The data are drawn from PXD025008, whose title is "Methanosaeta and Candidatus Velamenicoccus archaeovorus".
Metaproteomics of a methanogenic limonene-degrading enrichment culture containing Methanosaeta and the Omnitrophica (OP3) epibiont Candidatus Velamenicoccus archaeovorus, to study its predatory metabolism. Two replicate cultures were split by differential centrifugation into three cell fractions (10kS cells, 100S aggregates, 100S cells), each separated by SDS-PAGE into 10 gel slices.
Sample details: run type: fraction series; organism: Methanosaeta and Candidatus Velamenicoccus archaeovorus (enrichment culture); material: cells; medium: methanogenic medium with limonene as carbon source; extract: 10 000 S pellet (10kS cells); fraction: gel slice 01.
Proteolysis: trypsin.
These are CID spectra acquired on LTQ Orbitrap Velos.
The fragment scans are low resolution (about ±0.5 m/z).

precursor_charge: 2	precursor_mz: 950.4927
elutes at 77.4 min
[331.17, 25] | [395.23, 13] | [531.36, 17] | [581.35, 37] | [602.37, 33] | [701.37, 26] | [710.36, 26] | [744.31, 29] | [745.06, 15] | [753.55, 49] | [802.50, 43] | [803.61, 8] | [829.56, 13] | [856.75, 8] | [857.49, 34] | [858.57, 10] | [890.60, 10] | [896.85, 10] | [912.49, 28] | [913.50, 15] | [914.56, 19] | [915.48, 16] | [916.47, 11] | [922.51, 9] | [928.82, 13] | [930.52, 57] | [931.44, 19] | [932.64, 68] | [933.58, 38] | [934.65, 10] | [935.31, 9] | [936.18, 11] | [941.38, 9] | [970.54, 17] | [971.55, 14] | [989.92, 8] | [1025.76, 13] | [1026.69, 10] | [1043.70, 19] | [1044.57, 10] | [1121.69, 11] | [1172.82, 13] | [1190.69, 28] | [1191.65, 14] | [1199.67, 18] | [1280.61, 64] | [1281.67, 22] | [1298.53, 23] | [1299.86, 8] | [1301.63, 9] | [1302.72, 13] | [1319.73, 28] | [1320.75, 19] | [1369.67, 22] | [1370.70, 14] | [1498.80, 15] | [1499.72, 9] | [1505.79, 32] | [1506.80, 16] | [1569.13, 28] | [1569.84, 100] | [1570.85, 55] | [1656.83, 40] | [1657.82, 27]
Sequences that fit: {"(-17.03)-QIAVWEFLQTVAEASPK": "99%"}
Mods: cyclisation to pyroglutamate on the N-terminus
Elemental formula: C89H134N20O26
Error: -3.7 ppm
Explained intensity: 68%
Cleavages seen: 12 of 16
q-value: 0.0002
Residues whose order the peaks leave open: Q1-V4, P16-K17
Peak labels:
- 331.17: y3
- 531.36: y5
- 602.37: y6
- 701.37: y7
- 802.50: y8
- 930.52: y9
- 1043.70: y10
- 1190.69: y11
- 1319.73: y12
- 1505.79: y13
- 753.55: y13++
- 395.23: b4
- 581.35: b5
- 710.36: b6
- 857.49: b7
- 970.54: b8
- 1199.67: b10
- 1369.67: b12
- 1498.80: b13
- 1569.84: b14
- 1656.83: b15
- 912.49: y9-H2O
- 1302.72: y12-NH3
- 1280.61: b11-H2O
- 941.38: p-H2O++
- 803.61: y8 iso1
- 858.57: b7 iso1
- 931.44: y9 iso1
- 1044.57: y10 iso1
- 1191.65: y11 iso1
- 1320.75: y12 iso1
- 1370.70: b12 iso1
- 1499.72: b13 iso1
- 1506.80: y13 iso1
- 1570.85: b14 iso1
- 1657.82: b15 iso1